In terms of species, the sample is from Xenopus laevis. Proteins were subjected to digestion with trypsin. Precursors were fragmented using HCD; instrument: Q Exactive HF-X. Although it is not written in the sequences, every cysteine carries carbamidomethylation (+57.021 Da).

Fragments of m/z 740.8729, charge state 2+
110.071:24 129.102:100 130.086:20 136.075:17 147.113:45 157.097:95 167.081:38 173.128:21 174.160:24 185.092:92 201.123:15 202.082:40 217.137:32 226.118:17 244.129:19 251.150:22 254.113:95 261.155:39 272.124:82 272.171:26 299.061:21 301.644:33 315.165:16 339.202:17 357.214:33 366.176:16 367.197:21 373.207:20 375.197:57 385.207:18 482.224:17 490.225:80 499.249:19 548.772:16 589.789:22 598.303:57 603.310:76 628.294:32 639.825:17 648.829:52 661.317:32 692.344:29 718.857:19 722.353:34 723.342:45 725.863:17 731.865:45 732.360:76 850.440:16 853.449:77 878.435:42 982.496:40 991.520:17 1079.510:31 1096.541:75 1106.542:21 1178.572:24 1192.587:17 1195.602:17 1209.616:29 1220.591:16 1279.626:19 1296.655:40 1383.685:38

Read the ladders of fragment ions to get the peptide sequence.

Precursor m/z 740.8729 at 2+ works out to 1479.731 Da neutral mass.

We read the y series from the C-terminus, starting from water plus a proton (19.018):
y1 147.113: +128.095 = K
y2 261.155: +114.042 = N
y3 375.197: +114.042 = N
y4 490.225: +115.028 = D
y5 603.310: +113.085 = L/I
y7 853.449: +250.139 = a gap that could be H + L/I
y8 982.496: +129.047 = E
y9 1096.541: +114.045 = N
y10 1209.616: +113.075 = L/I
y11 1296.655: +87.039 = S
y12 1383.685: +87.030 = S
The gap from the last y ion to the whole peptide (MH+) is 97.05, which corresponds to P

b ladder, starting at 1.007 for a proton, read from the N-terminus:
b2 185.092: +184.085 = a gap that could be P + S
b3 272.124: +87.032 = S
b4 385.207: +113.083 = L/I
b5 499.249: +114.042 = N
b6 628.294: +129.045 = E
b8 878.435: +250.141 = a gap that could be H + L/I
b9 991.520: +113.085 = L/I
b10 1106.542: +115.022 = D
b11 1220.591: +114.049 = N
Remainder from the last b ion to MH+ minus water: 242.14 = a gap that could be E + L/I, or K + N

Putting the steps together: PSSLNE[250.141]LDNNK. This is not a full sequence. Mass does not tell L from I, so L stands for either.

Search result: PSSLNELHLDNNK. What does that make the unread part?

LH accounts for the 250.141 gap (calc. 250.143).
Calculated mass 1479.732 Da; observed 1479.731 Da.

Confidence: high, 99%
Identified fragments: 110.071 -> imm H, 129.102 -> y1-H2O, 130.086 -> y1-NH3, 147.113 -> y1, 157.097 -> a2, 167.081 -> b2-H2O, 173.128 -> int SL-CO, 185.092 -> b2, 201.123 -> int SL, 244.129 -> a3, 251.150 -> int LH, 254.113 -> b3-H2O, 261.155 -> y2, 272.124 -> b3, 315.165 -> int SLN, 357.214 -> a4, 366.176 -> int HLD, 367.197 -> b4-H2O, 375.197 -> y3, 385.207 -> b4, 482.224 -> b5-NH3, 490.225 -> y4, 499.249 -> b5, 548.772 -> y9++, 603.310 -> y5, 628.294 -> b6, 639.825 -> y11-H2O++, 648.829 -> y11++, 692.344 -> y12++, 722.353 -> y6-H2O, 723.342 -> y6-NH3, 731.865 -> p-H2O++, 732.360 -> p-NH3++, 850.440 -> a8, 853.449 -> y7, 878.435 -> b8, 982.496 -> y8, 991.520 -> b9, 1079.510 -> y9-NH3, 1096.541 -> y9, 1106.542 -> b10, 1192.587 -> y10-NH3, 1209.616 -> y10, 1220.591 -> b11, 1279.626 -> y11-NH3, 1296.655 -> y11, 1383.685 -> y12